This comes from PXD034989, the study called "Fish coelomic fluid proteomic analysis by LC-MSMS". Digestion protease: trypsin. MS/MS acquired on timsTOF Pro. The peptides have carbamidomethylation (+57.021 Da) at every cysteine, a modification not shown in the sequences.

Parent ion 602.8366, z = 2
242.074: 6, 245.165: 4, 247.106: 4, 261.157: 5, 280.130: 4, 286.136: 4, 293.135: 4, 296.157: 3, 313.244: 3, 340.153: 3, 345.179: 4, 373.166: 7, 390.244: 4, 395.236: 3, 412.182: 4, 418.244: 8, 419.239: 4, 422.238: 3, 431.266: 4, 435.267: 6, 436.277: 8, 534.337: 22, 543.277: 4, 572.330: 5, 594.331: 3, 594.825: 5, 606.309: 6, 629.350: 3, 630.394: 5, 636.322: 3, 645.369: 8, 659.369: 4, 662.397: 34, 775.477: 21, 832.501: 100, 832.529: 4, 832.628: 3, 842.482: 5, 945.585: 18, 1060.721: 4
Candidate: GSDLGLQVFLR
Chance of being right: 99%
Mass error: -2.1 ppm; Matched intensity: 71%; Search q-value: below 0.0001; Residues whose order the peaks leave open: G1-D3, F9-R11
Assignments: 242.074 [b3-18] | 261.157 [int. FL] | 286.136 [int. DLG] | 373.166 [b4] | 412.182 [b5-18] | 418.244 [y3-17] | 435.267 [y3] | 534.337 [y4] | 543.277 [b6] | 594.331 [parent-17^2] | 645.369 [y5-17] | 662.397 [y5] | 775.477 [y6] | 832.501 [y7] | 945.585 [y8]